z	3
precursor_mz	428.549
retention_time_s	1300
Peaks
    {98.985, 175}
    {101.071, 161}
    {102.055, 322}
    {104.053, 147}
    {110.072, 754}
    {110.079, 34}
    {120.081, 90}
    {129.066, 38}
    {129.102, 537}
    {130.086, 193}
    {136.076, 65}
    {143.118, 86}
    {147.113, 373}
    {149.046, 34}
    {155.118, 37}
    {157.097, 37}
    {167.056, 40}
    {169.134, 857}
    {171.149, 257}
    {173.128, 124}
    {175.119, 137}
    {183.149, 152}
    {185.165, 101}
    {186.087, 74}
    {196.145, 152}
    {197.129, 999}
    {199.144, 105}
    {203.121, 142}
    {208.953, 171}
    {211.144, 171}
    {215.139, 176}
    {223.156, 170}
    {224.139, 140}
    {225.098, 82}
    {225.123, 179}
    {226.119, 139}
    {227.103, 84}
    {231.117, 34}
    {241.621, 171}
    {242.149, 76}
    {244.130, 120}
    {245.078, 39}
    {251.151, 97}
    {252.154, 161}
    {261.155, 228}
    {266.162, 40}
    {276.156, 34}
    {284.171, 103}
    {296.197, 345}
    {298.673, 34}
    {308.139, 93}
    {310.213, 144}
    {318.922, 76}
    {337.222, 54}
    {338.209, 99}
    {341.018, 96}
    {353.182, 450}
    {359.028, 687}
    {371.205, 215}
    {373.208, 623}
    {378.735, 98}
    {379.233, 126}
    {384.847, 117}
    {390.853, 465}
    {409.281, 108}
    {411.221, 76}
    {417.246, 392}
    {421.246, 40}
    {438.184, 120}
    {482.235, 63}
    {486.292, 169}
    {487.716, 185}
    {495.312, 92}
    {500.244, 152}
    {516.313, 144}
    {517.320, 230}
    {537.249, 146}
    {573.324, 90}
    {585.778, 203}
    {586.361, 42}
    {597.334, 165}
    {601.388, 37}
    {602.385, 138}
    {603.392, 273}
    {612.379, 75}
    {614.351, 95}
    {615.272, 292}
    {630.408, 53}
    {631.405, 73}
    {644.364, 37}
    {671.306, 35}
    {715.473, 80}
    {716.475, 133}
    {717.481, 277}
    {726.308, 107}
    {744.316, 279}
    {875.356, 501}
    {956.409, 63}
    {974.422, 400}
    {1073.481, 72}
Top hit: LPVVMEDESHK (99%)
Mods: none; Theoretical neutral mass: 1282.6227 Da; Intensity explained: 39%; Backbone bonds with an ion: 10 of 10; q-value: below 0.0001; Species: Nezara viridula; Measured neutral mass: 1282.625 Da
Peak annotations:
- 102.055: E immonium
- 104.053: M immonium
- 110.072: H immonium
- 129.102: y1-H2O+
- 130.086: y1-NH3+
- 147.113: y1+
- 183.149: a2+
- 211.144: b2+
- 241.621: y4-H2O++
- 266.162: y2-H2O+
- 284.171: y2+
- 296.197: int. PVV
- 308.139: y5++
- 310.213: b3+
- 371.205: y3+
- 390.853: y10+++
- 409.281: b4+
- 438.184: y7++
- 482.235: y4-H2O+
- 487.716: y8++
- 500.244: y4+
- 537.249: y9++
- 585.778: y10++
- 615.272: y5+
- 671.306: int. PVVMED
- 726.308: y6-H2O+
- 744.316: y6+
- 875.356: y7+
- 956.409: y8-H2O+
- 974.422: y8+
- 1073.481: y9+

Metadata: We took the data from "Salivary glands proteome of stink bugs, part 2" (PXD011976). The sample was taken from Nezara viridula. The sample: material: salivary glands; sex and stage: mature female; extract: soluble protein extract, trypsin digest. The protease used was trypsin. What were the spectra measured on? Q Exactive Plus.